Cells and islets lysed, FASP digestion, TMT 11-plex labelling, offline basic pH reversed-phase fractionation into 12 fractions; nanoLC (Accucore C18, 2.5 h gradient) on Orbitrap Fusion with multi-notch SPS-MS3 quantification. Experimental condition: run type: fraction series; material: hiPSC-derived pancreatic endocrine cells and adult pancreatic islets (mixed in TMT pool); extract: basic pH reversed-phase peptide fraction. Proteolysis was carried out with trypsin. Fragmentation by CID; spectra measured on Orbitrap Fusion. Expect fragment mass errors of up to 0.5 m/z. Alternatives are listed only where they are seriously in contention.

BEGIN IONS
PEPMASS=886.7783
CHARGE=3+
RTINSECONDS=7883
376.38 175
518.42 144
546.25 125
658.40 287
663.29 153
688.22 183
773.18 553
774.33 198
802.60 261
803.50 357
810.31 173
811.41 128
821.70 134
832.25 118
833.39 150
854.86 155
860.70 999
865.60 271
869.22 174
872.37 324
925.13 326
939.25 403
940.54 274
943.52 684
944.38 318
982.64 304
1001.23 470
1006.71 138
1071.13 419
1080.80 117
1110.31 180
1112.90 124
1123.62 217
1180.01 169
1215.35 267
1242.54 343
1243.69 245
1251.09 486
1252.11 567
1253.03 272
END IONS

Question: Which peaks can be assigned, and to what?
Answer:
860.70 b11++
943.52 y13++
773.18 b5
1001.23 y14++
1071.13 b14++
939.25 y7
1242.54 b17++
925.13 b12++
658.40 b4
802.60 b10++
774.33 b5 isotope
688.22 b8++
810.31 y6
1180.01 y17++
1006.71 b13++
821.70 y11++
1112.90 b15-NH3++ or b15-H2O++

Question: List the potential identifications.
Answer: (+229.16)-AIEDDLMK(+229.16)TEDEYETLER
Conf.: 99%
Other contenders: none in contention

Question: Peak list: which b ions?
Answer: b4, b5, b8, b10, b11, b12, b13, b14 and b17.

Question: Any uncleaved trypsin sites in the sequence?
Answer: Missed cleavage count: 1; located after K8.

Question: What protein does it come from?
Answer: Filamin A-interacting protein 1-like (FILIP1L, Q4L180), residues 644 to 661.

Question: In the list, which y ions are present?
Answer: y6, y7, y11, y13, y14 and y17.